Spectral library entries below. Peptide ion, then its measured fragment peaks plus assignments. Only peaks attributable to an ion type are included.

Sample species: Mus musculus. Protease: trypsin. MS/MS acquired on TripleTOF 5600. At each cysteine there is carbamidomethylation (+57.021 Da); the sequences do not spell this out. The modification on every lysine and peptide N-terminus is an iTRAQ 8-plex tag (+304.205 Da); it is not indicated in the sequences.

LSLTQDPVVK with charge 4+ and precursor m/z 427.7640
305.208:93 [tag ion] 390.297:13 [a1] 418.292:64 [b1] 451.312:100 [y1] 487.310:51 [b2-H2O]
505.321:39 [b2] 550.382:61 [y2] 600.392:20 [b3-H2O] 618.416:17 [b3] 701.450:13 [b4-H2O]
746.518:12 [y4] 962.541:9 [b6]
Confidence: 0.99

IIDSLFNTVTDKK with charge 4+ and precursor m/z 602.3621
305.211:50 [tag ion] 390.296:21 [a1] 418.292:100 [b1] 451.311:72 [y1] 531.388:25 [b2]
646.407:50 [b3] 715.425:75 [b4-H2O] 733.445:62 [b4] 818.525:20 [a5] 828.522:28 [b5-H2O]
846.527:26 [b5] 883.616:19 [y2] 1099.676:31 [y4] 1107.635:11 [b7] 1190.662:13 [b8-H2O]
1198.762:14 [y5] 1299.786:14 [y6] 1395.823:15 [y7-H2O] 1413.834:25 [y7]
Confidence: 0.99

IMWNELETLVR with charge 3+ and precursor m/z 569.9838
175.119:37 [y1] 418.296:100 [b1] 488.326:47 [y4] 549.336:27 [b2] 849.464:23 [b4]
859.476:23 [y7] 955.511:29 [y8-H2O] 973.536:18 [y8]
Confidence: 0.99

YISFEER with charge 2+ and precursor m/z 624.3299
136.076:7 [imm Y] 158.091:10 [y1-NH3] 175.119:38 [y1] 287.137:6 [y2-NH3] 304.165:27 [y2]
305.211:14 [tag ion] 440.277:8 [a1] 468.271:36 [b1] 581.357:11 [b2] 650.382:13 [b3-H2O]
667.306:20 [y5] 668.389:8 [b3] 780.388:28 [y6] 1247.658:100 [precursor]
Confidence: 0.99

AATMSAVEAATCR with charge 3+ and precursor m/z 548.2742
158.092:26 [y1-NH3] 175.118:100 [y1] 318.126:30 [y2-NH3] 376.250:79 [b1] 419.172:27 [y3-NH3]
447.289:59 [b2] 490.200:26 [y4-NH3] 507.235:27 [y4] 530.316:45 [b3-H2O] 578.277:69 [y5]
661.372:38 [b4-H2O] 689.298:25 [y6-H2O] 707.312:87 [y6] 748.396:62 [b5-H2O] 766.405:29 [b5]
806.380:37 [y7] 819.421:24 [b6-H2O] 837.453:23 [b6] 964.455:24 [y9]
Confidence: 0.99